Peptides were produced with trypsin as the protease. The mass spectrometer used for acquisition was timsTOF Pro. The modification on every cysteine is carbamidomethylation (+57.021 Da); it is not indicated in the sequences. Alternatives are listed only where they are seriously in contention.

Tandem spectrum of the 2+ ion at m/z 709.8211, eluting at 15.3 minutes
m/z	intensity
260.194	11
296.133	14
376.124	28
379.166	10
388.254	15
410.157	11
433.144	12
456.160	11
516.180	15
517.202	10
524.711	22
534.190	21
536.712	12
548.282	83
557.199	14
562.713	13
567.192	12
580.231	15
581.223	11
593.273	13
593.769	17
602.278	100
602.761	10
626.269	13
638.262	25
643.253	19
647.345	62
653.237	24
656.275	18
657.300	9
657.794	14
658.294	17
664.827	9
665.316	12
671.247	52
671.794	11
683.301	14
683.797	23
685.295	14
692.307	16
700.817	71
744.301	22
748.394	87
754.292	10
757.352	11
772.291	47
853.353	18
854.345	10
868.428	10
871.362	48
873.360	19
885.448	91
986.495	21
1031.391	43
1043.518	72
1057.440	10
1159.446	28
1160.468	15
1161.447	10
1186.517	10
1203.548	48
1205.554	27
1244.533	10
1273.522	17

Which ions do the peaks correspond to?
260.194 (y2+); 388.254 (y3+); 548.282 (y4+); 647.345 (y5+); 748.394 (y6+); 885.448 (y7+); 986.495 (y8+); 1043.518 (y9+); 1203.548 (y10+); 602.278 (y10++); 376.124 (b3+); 433.144 (b4+); 534.190 (b5+); 671.247 (b6+); 772.291 (b7+); 871.362 (b8+); 1031.391 (b9+); 1159.446 (b10+); 580.231 (b10++); 868.428 (y7-NH3+); 1186.517 (y10-NH3+); 593.273 (y10-H2O++); 593.769 (y10-NH3++); 657.300 (y11-H2O++); 657.794 (y11-NH3++); 516.180 (b5-H2O+); 653.237 (b6-H2O+); 754.292 (b7-H2O+); 853.353 (b8-H2O+); 854.345 (b8-NH3+); 643.253 (a6+); 744.301 (a7+); 700.817 (parent-H2O++); 296.133 (internal GTH); 456.160 (internal CGTH); 658.294 (y11-NH3++ 13C)

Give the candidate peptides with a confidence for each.
  SQCGTHTVCQLK - almost certain, 99%

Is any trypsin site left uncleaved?
Missed sites: 0.